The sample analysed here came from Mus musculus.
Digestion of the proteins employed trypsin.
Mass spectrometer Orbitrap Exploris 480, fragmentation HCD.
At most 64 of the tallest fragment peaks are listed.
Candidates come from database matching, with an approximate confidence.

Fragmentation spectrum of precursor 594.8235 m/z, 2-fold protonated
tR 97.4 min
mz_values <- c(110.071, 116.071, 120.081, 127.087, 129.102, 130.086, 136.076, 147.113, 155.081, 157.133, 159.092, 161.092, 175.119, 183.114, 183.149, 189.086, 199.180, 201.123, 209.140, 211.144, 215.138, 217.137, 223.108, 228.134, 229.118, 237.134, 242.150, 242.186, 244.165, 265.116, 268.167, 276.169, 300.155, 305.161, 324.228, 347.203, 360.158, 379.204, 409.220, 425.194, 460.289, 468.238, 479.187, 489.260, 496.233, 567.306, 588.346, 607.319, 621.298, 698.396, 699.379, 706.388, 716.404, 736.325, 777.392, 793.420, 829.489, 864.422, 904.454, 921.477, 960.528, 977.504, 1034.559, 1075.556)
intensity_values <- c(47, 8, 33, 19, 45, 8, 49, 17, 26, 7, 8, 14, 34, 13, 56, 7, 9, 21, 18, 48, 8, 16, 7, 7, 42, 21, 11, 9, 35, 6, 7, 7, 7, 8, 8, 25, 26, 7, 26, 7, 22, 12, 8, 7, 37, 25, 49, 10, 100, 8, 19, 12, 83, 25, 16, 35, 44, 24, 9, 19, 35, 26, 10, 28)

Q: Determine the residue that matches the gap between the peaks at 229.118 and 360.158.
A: The gap is 131.040, which matches methionine (M), residue mass 131.040.

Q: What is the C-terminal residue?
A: The residue is arginine (R).

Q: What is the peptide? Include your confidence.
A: LDMLQQIATR
Estimated confidence: 99%

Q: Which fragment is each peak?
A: y6 (716.404) | y5 (588.346) | y7 (829.489) | b2 (229.118) | y8 (960.528) | y1 (175.119) | y9 (1075.556) | b3 (360.158) | y3 (347.203) | y4 (460.289) | a2 (201.123) | y6-NH3 (699.379) | y6-H2O (698.396) | y2 (276.169)

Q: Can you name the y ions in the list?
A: y1, y2, y3, y4, y5, y6, y7, y8 and y9.

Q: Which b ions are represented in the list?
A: b2 and b3.

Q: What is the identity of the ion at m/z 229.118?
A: m/z 229.118 represents b2, namely the first 2 residues (LD), charge 1+.